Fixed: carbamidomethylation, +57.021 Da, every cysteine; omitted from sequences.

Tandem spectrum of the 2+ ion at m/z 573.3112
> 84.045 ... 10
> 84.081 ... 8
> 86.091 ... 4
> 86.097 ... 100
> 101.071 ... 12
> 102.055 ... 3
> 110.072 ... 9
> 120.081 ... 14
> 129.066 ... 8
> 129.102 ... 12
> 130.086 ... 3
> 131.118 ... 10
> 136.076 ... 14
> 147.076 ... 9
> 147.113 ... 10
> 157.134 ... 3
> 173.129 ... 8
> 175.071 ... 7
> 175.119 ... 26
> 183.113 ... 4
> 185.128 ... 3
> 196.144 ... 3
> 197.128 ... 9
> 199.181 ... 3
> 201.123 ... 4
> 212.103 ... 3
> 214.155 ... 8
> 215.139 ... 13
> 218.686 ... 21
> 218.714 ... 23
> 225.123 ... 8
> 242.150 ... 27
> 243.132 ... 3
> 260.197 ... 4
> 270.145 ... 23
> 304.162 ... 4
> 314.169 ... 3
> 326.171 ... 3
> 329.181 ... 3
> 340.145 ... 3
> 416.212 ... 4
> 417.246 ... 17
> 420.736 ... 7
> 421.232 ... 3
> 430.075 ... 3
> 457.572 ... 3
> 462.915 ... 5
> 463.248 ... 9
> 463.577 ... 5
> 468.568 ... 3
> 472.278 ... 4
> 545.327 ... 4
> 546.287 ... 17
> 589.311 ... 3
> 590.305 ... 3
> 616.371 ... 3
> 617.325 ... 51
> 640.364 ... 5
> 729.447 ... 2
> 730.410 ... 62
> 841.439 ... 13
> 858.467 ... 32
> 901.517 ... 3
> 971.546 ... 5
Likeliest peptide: SSLQLAELER [secure]
Modified residues: none; Error: -0.8 ppm; Bonds covered: 8 of 9; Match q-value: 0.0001; Protein: Arginine-hydroxylase NDUFAF5, mitochondrial (Dmel\CG8067, Q7K1S1); Position in protein: 184-193; Precursor neutral mass: 1144.608 Da; Residues whose order the peaks leave open: none
Matched peaks:
imm(E-H2O) 84.045
imm(L/I) 86.097
imm(Q) 101.071
imm(E) 102.055
a2+ 147.076
int LA-CO 157.134
int SL-CO 173.129
b2+ 175.071
y1+ 175.119
int SL-H2O 183.113
int LA 185.128
int SL 201.123
int LQ-CO 214.155
int EL-CO 215.139
int EL-H2O 225.123
int LQ 242.150
int EL 243.132
b3-H2O+ 270.145
y2+ 304.162
int LAE 314.169
int SLQ 329.181
b4+ 416.212
y3+ 417.246
y7-H2O++ 420.736
y4+ 546.287
y5+ 617.325
y6+ 730.410
y7-NH3+ 841.439
y7+ 858.467
y8+ 971.546

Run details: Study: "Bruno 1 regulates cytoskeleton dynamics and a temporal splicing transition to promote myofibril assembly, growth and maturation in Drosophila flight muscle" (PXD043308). The origin of the sample is Drosophila melanogaster. Conditions of this sample: material: flight muscle. Enzymatic digestion was performed using trypsin. These are HCD spectra acquired on Q Exactive HF.